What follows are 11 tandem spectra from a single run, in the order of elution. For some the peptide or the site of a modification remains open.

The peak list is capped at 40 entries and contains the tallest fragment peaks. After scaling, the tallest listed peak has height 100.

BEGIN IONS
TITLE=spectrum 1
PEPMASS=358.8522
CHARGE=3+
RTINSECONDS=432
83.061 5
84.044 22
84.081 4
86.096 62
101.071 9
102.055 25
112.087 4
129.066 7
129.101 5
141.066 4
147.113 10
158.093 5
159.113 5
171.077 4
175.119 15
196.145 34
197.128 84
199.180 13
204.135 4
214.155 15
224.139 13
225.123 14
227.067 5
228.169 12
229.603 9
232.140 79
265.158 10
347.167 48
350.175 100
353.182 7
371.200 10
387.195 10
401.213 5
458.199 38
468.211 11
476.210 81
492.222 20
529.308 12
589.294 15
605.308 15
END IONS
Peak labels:
147.113 y1 +K
529.308 y4 +PER
265.158 y4 2+
129.101 y1-H2O
371.200 y6-H2O 2+
102.055 a1
353.182 parent-NH3 3+
84.044 immonium E-H2O
84.081 immonium K-NH3
112.087 immonium R-NH3
ID: ESVETPERK [probable, 85%]; alternatively other [outside chance, 15%]
Monoisotopic mass: 1073.5353 Da | Backbone bonds with an ion: 2 of 8 | Order not fixed by the main ion series: E1-T5, P6-R8

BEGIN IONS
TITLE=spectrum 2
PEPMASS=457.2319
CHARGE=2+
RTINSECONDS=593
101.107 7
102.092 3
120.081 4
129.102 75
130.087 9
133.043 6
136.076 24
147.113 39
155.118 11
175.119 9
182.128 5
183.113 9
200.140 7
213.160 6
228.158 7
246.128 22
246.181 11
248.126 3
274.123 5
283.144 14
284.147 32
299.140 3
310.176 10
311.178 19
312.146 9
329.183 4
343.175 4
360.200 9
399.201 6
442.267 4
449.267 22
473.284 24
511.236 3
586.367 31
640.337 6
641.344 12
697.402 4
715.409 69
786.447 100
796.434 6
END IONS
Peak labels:
147.113 y1 +K
399.201 y3 +DH
640.337 y5 +LQ
274.123 b2 +IC[Carbamidomethyl]
129.102 y1-H2O
130.087 y1-NH3
246.128 a2
101.107 immonium K
133.043 immonium C(cam)
ID: IC[Carbamidomethyl]LQDHK [uncertain, 60%]; alternatively other [uncertain, 40%]
Looks chimeric with: KAEIINAR (2+, m/z 457.77): y1 175.119, b2 200.140, b3 329.183, y3 360.200, b4 442.267, y4 473.284, y5 586.367, y6 715.409, y7 786.447

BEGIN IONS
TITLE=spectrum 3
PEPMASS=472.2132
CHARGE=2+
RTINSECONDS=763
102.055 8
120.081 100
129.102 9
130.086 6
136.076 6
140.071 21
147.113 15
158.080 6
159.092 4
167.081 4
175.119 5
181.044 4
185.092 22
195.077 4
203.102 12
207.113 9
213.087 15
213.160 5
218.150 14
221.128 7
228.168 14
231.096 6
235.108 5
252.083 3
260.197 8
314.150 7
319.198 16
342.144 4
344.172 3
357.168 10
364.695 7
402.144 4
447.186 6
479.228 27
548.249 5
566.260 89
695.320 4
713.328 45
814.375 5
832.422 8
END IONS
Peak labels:
147.113 y1 +K
218.150 y2 +A
319.198 y3 +T
479.228 y4 +C[Carbamidomethyl]
566.260 y5 +S
713.328 y6 +F
357.168 y6 2+
814.375 y7 +T
231.096 b2 +ET
129.102 y1-H2O
130.086 y1-NH3
548.249 y5-H2O
695.320 y6-H2O
213.087 b2-H2O
447.186 b4-H2O
102.055 a1
203.102 a2
207.113 FS-CO internal
235.108 FS internal
120.081 immonium F
ID: ETFSC[Carbamidomethyl]TAK [secure, 99%]
Monoisotopic mass: 942.4117 Da | Backbone bonds with an ion: 7 of 7 | Order not fixed by the main ion series: none

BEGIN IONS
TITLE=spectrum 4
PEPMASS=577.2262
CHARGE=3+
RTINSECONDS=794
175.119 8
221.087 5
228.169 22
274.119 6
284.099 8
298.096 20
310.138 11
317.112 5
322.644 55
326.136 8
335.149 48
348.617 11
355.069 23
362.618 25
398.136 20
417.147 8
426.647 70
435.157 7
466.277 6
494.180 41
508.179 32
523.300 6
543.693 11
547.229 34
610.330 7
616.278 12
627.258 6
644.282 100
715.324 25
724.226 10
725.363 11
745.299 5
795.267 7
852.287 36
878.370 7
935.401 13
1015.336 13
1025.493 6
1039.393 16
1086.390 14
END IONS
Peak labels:
175.119 y1 +R
335.149 y2 +C[Carbamidomethyl]
547.229 y4 +PD
274.119 y4 2+
644.282 y5 +P
322.644 y5 2+
715.324 y6 +A
935.401 y8 +GY
298.096 b2 +HC[Carbamidomethyl]
435.157 b3 +H
724.226 b5 +C[Carbamidomethyl]E
362.618 b5 2+
795.267 b6 +A
398.136 b6 2+
852.287 b7 +G
426.647 b7 2+
508.179 b8 2+ +Y
1086.390 b9 +A
543.693 b9 2+
627.258 y5-NH3
417.147 b3-H2O
310.138 PPD internal
ID: HC[Carbamidomethyl]HC[Carbamidomethyl]EAGYAPPDC[Carbamidomethyl]R [secure, 99%]
Monoisotopic mass: 1728.6555 Da | Backbone bonds with an ion: 10 of 13 | From protein: Disintegrin and metalloproteinase domain-containing protein 1a-like (LOC100057504, F7D753) | Species: Equus caballus | Order not fixed by the main ion series: H1-C2, C4-E5, P11-D12

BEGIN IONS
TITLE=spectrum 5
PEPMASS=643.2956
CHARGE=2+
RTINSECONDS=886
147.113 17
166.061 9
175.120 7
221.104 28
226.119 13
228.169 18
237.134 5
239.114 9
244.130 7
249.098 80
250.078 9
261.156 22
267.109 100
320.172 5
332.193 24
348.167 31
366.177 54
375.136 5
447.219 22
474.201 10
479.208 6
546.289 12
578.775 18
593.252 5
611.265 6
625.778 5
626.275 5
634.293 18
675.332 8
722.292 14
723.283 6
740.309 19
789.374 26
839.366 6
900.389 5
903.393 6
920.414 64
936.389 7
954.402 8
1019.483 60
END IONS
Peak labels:
147.113 y1 +K
261.156 y2 +N
332.193 y3 +A
447.219 y4 +D
546.289 y5 +V
675.332 y6 +E
789.374 y7 +N
920.414 y8 +M
1019.483 y9 +V
578.775 y10 2+ +H
267.109 b2 +EH
366.177 b3 +V
611.265 b5 +MN
740.309 b6 +E
839.366 b7 +V
954.402 b8 +D
244.130 y2-NH3
903.393 y8-NH3
249.098 b2-H2O
348.167 b3-H2O
479.208 b4-H2O
593.252 b5-H2O
722.292 b6-H2O
723.283 b6-NH3
936.389 b8-H2O
239.114 a2
634.293 parent-H2O 2+
237.134 HV internal
375.136 MNE internal
474.201 VMNE internal
ID: EHVMNEVDANK [secure, 99%]
Monoisotopic mass: 1284.5769 Da | Backbone bonds with an ion: 10 of 10 | Order not fixed by the main ion series: none

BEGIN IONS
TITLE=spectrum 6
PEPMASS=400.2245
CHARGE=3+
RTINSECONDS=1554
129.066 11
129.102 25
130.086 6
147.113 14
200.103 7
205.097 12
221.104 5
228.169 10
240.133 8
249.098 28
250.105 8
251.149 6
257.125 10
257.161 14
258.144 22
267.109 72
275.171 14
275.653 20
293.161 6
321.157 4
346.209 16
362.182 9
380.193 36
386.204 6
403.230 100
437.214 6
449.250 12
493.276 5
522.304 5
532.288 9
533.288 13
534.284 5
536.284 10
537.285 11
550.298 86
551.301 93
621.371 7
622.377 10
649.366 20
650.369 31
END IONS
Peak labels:
147.113 y1 +K
275.171 y2 +Q
346.209 y3 +A
403.230 y4 +G
267.109 b2 +EH
380.193 b3 +I
493.276 b4 +I
550.298 b5 +G
275.653 b5 2+
649.366 b6 +V
129.102 y1-H2O
130.086 y1-NH3
257.161 y2-H2O
258.144 y2-NH3
386.204 y4-NH3
249.098 b2-H2O
362.182 b3-H2O
532.288 b5-H2O
522.304 a5
621.371 a6
129.066 GA internal
200.103 AQ internal
205.097 FG internal
251.149 HI internal
257.125 GAQ internal
ID: EHIIGVFGAQK [secure, 99%]
Monoisotopic mass: 1197.6506 Da | Backbone bonds with an ion: 9 of 10 | From protein: Jacalin-type lectin domain-containing protein (A0A3Q2GVZ5) | Species: Equus caballus | Order not fixed by the main ion series: E1-H2

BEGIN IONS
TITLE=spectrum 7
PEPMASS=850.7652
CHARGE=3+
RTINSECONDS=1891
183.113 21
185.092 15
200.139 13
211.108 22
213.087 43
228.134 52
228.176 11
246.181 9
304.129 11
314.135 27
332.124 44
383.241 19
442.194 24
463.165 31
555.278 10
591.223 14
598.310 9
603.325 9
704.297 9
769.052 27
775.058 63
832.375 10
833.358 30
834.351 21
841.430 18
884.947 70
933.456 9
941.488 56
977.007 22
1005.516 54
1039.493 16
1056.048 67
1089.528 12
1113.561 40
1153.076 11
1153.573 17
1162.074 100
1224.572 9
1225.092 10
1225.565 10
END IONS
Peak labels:
246.181 y2 +VK
383.241 y3 +H
841.430 y14 2+
884.947 y15 2+ +S
941.488 y16 2+ +I
977.007 y17 2+ +A
1005.516 y18 2+ +G
1056.048 y19 2+ +T
1113.561 y20 2+ +D
1162.074 y21 2+ +P
775.058 y21 3+
228.134 b2 +IN
1153.076 b21 2+
1153.573 y21-NH3 2+
211.108 b2-NH3
200.139 a2
185.092 PD-CO internal
213.087 PD internal
314.135 PDT internal
442.194 PDTGA internal
555.278 PDTGAI internal
ID: INPDTGAISTQAELDRENLEHVK [probable, 90%]
Monoisotopic mass: 2549.2722 Da | Backbone bonds with an ion: 10 of 22 | From protein: Cadherin-1 (CDH1, F6Y0D9) | Species: Equus caballus | Order not fixed by the main ion series: I1-N2, T10-E20, V22-K23

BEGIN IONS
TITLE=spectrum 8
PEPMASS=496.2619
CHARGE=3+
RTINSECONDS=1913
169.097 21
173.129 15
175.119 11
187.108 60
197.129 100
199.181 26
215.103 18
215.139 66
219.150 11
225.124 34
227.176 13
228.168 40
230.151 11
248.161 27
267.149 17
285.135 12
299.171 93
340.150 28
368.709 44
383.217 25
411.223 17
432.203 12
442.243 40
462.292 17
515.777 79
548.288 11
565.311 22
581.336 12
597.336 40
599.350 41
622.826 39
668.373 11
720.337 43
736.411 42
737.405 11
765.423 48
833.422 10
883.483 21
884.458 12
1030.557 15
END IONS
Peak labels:
248.161 y2 +TK
462.292 y4 +TL
599.350 y5 +H
736.411 y6 +H
368.709 y6 2+
883.483 y7 +F
442.243 y7 2+
1030.557 y8 +F
515.777 y8 2+
565.311 y9 2+ +V
622.826 y10 2+ +D
230.151 y2-H2O
581.336 y5-H2O
225.124 b2-H2O
340.150 b3-H2O
215.139 a2
187.108 DV-CO internal
215.103 DV internal
285.135 FH internal
432.203 FFH internal
ID: ELDVFFHHTLTK [secure, 99%]
Monoisotopic mass: 1485.7616 Da | Backbone bonds with an ion: 8 of 11 | From protein: Secretagogin (SCGN, F6VXU6) | Species: Equus caballus | Order not fixed by the main ion series: E1-L2, T9-L10, T11-K12

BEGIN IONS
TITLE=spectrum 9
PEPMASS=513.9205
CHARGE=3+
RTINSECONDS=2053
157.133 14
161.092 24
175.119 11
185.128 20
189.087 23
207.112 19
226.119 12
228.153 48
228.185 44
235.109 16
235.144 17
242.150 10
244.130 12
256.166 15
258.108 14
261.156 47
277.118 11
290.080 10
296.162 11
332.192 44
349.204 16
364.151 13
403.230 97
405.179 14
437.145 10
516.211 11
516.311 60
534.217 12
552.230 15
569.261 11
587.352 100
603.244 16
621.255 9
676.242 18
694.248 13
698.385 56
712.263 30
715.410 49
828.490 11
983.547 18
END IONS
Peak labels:
261.156 y2 +NK
332.192 y3 +A
403.230 y4 +A
516.311 y5 +I
587.352 y6 +A
715.410 y7 +Q
828.490 y8 +I
189.087 b2 +TS
552.230 b5 +SFE
712.263 b6 +C[Carbamidomethyl]
244.130 y2-NH3
698.385 y7-NH3
258.108 b3-H2O
405.179 b4-H2O
534.217 b5-H2O
694.248 b6-H2O
161.092 a2
157.133 AI-CO internal
185.128 AI internal
207.112 SF-CO internal
235.109 SF internal
242.150 IQ internal
256.166 AIA internal
277.118 FE internal
290.080 EC[Carbamidomethyl] internal
364.151 SFE internal
ID: TSSFEC[Carbamidomethyl]IQAIAANK [secure, 99%]
Monoisotopic mass: 1538.7399 Da | Backbone bonds with an ion: 9 of 13 | From protein: Lactotransferrin (LTF, O77811) | Species: Equus caballus | Order not fixed by the main ion series: T1-S2, S3-E5, N13-K14

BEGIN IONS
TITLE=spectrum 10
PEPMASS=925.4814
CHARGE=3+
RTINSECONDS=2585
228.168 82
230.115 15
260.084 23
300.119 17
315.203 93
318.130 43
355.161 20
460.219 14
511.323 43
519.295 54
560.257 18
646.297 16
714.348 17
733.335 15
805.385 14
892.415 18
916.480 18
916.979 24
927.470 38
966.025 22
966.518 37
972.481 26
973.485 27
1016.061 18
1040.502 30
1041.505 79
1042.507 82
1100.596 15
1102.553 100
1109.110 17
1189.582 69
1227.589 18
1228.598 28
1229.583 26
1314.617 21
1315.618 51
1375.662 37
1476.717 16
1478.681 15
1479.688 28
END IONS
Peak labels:
315.203 y3 +PAK
511.323 y5 +PV
318.130 b3 +TTD
560.257 b5 +LE
300.119 b3-H2O
ID: TTDLEWVVSATTTGTISHTYVPVPAK [uncertain, 60%]; alternatively other [uncertain, 40%]

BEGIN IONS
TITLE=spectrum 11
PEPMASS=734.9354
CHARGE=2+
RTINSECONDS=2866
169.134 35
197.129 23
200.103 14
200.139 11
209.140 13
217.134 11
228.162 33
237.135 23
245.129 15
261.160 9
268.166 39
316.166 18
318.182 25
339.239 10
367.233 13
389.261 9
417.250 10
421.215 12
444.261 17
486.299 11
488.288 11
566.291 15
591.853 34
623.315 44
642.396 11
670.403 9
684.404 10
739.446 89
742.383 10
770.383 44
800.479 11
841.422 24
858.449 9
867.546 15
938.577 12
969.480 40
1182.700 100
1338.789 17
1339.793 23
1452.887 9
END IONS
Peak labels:
486.299 y4
ID: VSLEQILSLPELK [uncertain, 60%]; alternatively TIISVSHRLSTVR [outside chance, 15%]; alternatively other [outside chance, 25%]
Another sequence also explains some of the peaks.

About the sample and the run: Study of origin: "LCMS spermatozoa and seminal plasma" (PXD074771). Sample origin: Equus caballus. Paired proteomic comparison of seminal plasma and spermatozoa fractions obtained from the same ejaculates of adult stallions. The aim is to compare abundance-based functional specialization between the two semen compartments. The sample: material: seminal plasma. The digesting enzyme was trypsin. Data were collected with HCD fragmentation on Q Exactive HF.